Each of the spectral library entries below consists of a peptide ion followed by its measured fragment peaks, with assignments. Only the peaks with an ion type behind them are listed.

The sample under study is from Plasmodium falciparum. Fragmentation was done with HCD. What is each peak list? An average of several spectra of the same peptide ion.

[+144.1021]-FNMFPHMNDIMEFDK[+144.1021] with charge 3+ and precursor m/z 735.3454
* 291.216 (Intensität 1000) [y1+]
* 537.263 (Intensität 370) [b3+]
* 110.072 (Intensität 364) [H immonium]
* 684.332 (Intensität 362) [b4+]
* 145.108 (Intensität 224) [whole tag]
* 639.782 (Intensität 179) [b9++]
* 459.726 (Intensität 179) [b6++]
* 553.312 (Intensität 156) [y3+]
* 813.396 (Intensität 139) [y5+]
* 406.220 (Intensität 139) [b2+]
* 207.124 (Intensität 139) [int(PH-CO)]
* 509.268 (Intensität 128) [a3+]
* 235.119 (Intensität 125) [int(PH)]
* 656.337 (Intensität 112) [a4+]
* 682.358 (Intensität 88) [y4+]
* 595.232 (Intensität 78) [int(PHMND)]
* 406.244 (Intensität 68) [y2+]
* 361.118 (Intensität 61) [int(MND)]
* 926.482 (Intensität 54) [y6+]
* 292.179 (Intensität 53) [b1+]
* 343.162 (Intensität 49) [int(NDI)]
* 230.078 (Intensität 47) [int(ND)]
* 664.343 (Intensität 46) [y4-H2O+]
* 781.384 (Intensität 44) [b5+]
Probability correct: 99%

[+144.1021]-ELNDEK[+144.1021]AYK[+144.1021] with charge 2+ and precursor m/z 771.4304
* 616.306 (Intensität 1000) [b4+]
* 291.215 (Intensität 951) [y1+]
* 145.109 (Intensität 734) [whole tag]
* 762.920 (Intensität 732) [precursor-NH3++]
* 926.556 (Intensität 638) [y5+]
* 274.153 (Intensität 550) [b1+]
* 525.318 (Intensität 425) [y3+]
* 454.280 (Intensität 405) [y2+]
* 797.516 (Intensität 390) [y4+]
* 246.158 (Intensität 339) [a1+]
* 1268.708 (Intensität 330) [y8+]
* 634.862 (Intensität 328) [y8++]
* 1017.551 (Intensität 321) [b6+]
* 1155.636 (Intensität 303) [y7+]
* 463.782 (Intensität 293) [y5++]
* 501.280 (Intensität 283) [b3+]
* 1041.585 (Intensität 251) [y6+]
Probability correct: 99%

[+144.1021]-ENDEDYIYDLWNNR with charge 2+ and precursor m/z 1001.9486
* 702.374 (Intensität 1000) [y5+]
* 503.226 (Intensität 854) [b3+]
* 747.298 (Intensität 779) [b5+]
* 145.109 (Intensität 648) [whole tag]
* 136.077 (Intensität 595) [Y immonium]
* 175.120 (Intensität 525) [y1+]
* 274.154 (Intensität 462) [b1+]
* 246.158 (Intensität 391) [a1+]
* 159.093 (Intensität 330) [W immonium]
* 910.362 (Intensität 245) [b6+]
* 229.095 (Intensität 239) [int(NN)]
* 386.181 (Intensität 226) [y3-NH3+]
* 392.184 (Intensität 203) [int(DYI)]
* 632.271 (Intensität 202) [b4+]
* 388.198 (Intensität 200) [b2+]
* 272.137 (Intensität 198) [y2-NH3+]
* 1256.615 (Intensität 190) [y9+]
* 289.164 (Intensität 167) [y2+]
* 589.289 (Intensität 163) [y4+]
* 980.466 (Intensität 162) [y7+]
* 158.094 (Intensität 152) [y1-NH3+]
* 230.079 (Intensität 151) [int(ND)]
* 403.208 (Intensität 146) [y3+]
* 279.099 (Intensität 137) [int(DY)]
* 202.084 (Intensität 122) [int(ND-CO)]
Probability correct: 99%

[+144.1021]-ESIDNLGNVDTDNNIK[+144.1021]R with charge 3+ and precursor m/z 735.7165
* 730.042 (Intensität 1000) [precursor-NH3+++]
* 502.782 (Intensität 739) [y7++]
* 394.746 (Intensität 663) [y5++]
* 808.926 (Intensität 458) [y13++]
* 589.292 (Intensität 457) [b4+]
* 729.710 (Intensität 416) [precursor-H2O+++]
* 966.995 (Intensität 394) [y16++ 13C]
* 1119.582 (Intensität 363) [y8+]
* 703.334 (Intensität 339) [b5+]
* 695.360 (Intensität 325) [y11++]
* 866.440 (Intensität 311) [y14++]
* 966.498 (Intensität 290) [y16++]
* 274.151 (Intensität 236) [b1+]
* 816.420 (Intensität 204) [b6+]
* 474.268 (Intensität 199) [b3+]
* 175.119 (Intensität 197) [y1+]
* 987.489 (Intensität 187) [b8+]
* 751.901 (Intensität 180) [y12++]
* 1004.564 (Intensität 162) [y7+]
* 873.440 (Intensität 160) [b7+]
* 560.296 (Intensität 120) [y8++]
* 1069.522 (Intensität 110) [b9-NH3+]
* 230.077 (Intensität 106) [int(DN)]
* 922.981 (Intensität 94) [y15++]
* 145.107 (Intensität 90) [whole tag]
* 246.156 (Intensität 90) [a1+]
Probability correct: 99%

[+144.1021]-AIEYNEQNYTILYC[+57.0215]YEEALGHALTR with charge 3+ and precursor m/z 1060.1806
* 136.076 (Intensität 1000) [Y immonium]
* 458.276 (Intensität 465) [b3+]
* 992.478 (Intensität 459) [b7+]
* 735.384 (Intensität 454) [b5+]
* 1419.669 (Intensität 405) [y12+]
* 1106.525 (Intensität 356) [b8+]
* 864.421 (Intensität 323) [b6+]
* 654.370 (Intensität 307) [y6+]
* 1259.633 (Intensität 290) [y11+]
* 1096.574 (Intensität 289) [y10+]
* 110.071 (Intensität 272) [H immonium]
* 175.119 (Intensität 271) [y1+]
* 767.450 (Intensität 240) [y7+]
* 967.531 (Intensität 238) [y9+]
* 215.140 (Intensität 218) [int(TI)]
* 1352.632 (Intensität 209) [b10-H2O+]
* 621.338 (Intensität 190) [b4+]
* 838.495 (Intensität 188) [y8+]
* 329.231 (Intensität 184) [b2+]
* 1582.727 (Intensität 177) [y13+]
* 460.290 (Intensität 103) [y4+]
Probability correct: 99%